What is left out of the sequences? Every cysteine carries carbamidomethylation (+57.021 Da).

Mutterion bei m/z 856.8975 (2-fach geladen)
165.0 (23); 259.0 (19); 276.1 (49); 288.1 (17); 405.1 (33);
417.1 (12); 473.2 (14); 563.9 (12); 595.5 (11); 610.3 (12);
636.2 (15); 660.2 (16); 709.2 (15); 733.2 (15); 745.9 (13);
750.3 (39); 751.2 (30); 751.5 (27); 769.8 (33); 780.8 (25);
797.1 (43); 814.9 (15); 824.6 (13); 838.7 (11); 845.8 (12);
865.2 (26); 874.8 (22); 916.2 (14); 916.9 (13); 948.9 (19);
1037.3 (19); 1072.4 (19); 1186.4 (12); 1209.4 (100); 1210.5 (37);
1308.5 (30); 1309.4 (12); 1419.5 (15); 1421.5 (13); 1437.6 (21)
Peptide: FQEVGDTADNYGQIR
ID confidence: 99%
Lower-ranked matches: none found
Intensity explained: 51% | Bond coverage: 9 of 14 | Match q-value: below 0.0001 | Organism: Trichodesmium erythraeum | Neutral mass: 1711.780 Da | Stretches of unproven order: F1-Q2, G5-D6, T7-A8, G12-Q13, I14-R15
Fragment matches:
  259.0 b2-NH3
  276.1 b2
  288.1 y2
  405.1 b3
  473.2 y4
  636.2 y5
  733.2 y6-NH3
  750.3 y6
  865.2 y7
  1037.3 y9
  1209.4 y11
  1210.5 y11 isotope
  1308.5 y12
  1309.4 y12 isotope
  1419.5 y13-H2O
  1437.6 y13

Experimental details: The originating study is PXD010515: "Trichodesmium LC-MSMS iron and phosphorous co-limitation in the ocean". Sample source (organism): Trichodesmium erythraeum IMS101. Sample details: strain: IMS101. The digest was prepared with trypsin. The data come from Orbitrap Fusion. Fragment m/z values are accurate only to about 0.5.